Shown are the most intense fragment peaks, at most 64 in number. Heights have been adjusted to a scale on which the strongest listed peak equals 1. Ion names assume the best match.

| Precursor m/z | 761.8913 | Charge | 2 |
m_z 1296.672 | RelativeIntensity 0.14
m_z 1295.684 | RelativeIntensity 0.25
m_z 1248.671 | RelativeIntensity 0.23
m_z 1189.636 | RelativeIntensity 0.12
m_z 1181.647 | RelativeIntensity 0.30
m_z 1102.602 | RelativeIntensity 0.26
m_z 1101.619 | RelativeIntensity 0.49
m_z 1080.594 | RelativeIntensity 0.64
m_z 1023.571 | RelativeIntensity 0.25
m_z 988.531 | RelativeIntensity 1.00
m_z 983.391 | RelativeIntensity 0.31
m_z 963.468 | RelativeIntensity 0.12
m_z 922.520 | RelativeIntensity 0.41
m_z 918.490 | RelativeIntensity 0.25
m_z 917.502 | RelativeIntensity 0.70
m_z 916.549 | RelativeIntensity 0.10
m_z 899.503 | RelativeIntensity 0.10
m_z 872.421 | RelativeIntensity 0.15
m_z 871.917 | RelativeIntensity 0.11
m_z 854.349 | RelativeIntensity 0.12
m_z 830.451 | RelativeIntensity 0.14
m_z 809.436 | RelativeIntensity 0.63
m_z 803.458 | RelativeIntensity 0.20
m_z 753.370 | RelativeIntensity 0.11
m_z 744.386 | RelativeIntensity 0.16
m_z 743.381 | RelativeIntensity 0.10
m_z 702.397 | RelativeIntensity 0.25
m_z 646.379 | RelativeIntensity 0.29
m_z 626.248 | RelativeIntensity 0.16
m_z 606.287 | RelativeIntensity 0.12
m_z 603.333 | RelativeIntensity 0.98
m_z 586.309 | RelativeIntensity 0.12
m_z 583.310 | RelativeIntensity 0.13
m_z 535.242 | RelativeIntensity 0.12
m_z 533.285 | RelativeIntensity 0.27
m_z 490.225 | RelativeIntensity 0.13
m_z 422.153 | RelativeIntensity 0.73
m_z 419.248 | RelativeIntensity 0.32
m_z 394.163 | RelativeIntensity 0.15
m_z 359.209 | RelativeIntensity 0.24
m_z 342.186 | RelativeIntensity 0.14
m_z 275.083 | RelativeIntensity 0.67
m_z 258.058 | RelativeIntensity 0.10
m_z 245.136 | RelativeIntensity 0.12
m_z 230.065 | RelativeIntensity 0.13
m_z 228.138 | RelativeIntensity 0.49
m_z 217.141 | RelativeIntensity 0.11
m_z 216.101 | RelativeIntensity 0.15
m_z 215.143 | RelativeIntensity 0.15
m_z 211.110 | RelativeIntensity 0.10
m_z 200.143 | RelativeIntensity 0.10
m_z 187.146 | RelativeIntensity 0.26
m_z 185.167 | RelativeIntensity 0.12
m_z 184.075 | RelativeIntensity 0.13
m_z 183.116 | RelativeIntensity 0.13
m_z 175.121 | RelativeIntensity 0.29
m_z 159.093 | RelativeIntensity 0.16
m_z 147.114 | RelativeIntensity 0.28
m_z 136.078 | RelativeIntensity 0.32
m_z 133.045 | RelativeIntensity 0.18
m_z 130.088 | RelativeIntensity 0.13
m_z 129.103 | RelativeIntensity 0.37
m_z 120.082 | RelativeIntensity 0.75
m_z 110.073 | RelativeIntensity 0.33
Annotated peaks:
m/z 175.121: y1
m/z 359.209: y3
m/z 603.333: y5
m/z 702.397: y6
m/z 830.451: y7
m/z 917.502: y8
m/z 988.531: y9
m/z 1101.619: y10
m/z 1248.671: y11
m/z 275.083: b2
m/z 422.153: b3
m/z 535.242: b4
m/z 606.287: b5
m/z 342.186: y3-NH3
m/z 586.309: y5-NH3
m/z 258.058: b2-NH3
m/z 133.045: a1
m/z 394.163: a3
m/z 753.370: precursor-NH3(2+)
m/z 200.143: int(QV-CO)
m/z 216.101: int(SQ)
m/z 228.138: int(QV)
m/z 120.082: F immonium
Interpretation: C(cam)NFLASQVPFPSR
ID confidence: 99%
Modified residues: carbamidomethylation on C1
Monoisotopic mass: 1521.7398 Da
Error: +18.5 ppm
Share of listed intensity explained: 48%
Bonds covered: 9 of 12
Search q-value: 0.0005
Neutral mass: 1521.768 Da
Cleavage: one end was not made by the enzyme
Order not shown by the fragments: C1-N2, P9-F10, P11-S12

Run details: The origin of the sample is Homo sapiens. The sample: strain: HK-2; material: cells. Cleavage enzyme: trypsin. Mass spectrometer: Q Exactive. Fragmentation method: HCD.